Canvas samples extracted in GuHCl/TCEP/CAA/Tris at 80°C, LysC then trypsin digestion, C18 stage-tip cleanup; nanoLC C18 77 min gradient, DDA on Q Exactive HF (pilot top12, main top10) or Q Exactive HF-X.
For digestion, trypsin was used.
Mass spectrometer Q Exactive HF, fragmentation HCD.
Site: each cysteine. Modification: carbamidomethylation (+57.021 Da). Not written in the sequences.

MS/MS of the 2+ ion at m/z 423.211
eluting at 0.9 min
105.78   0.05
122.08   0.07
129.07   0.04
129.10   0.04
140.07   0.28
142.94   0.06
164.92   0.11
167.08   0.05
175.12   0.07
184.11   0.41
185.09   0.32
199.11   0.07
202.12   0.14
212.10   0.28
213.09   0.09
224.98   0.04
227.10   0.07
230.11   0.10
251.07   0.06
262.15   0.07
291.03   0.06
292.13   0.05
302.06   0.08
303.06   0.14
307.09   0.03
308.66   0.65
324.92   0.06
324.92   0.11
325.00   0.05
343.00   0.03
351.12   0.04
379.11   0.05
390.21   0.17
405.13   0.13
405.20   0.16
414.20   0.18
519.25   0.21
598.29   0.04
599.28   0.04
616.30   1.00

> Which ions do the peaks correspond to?
175.12 → y1
199.11 → int. TP
202.12 → a2
212.10 → b2-H2O
213.09 → b2-NH3
227.10 → int. PE
230.11 → b2
262.15 → y2
308.66 → y5++
390.21 → y3
414.20 → prec-H2O++
519.25 → y4
598.29 → y5-H2O
599.28 → y5-NH3
616.30 → y5

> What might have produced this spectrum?
QTPEQSR
Reliability: firm, 99%

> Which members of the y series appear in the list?
y1, y2, y3, y4 and y5.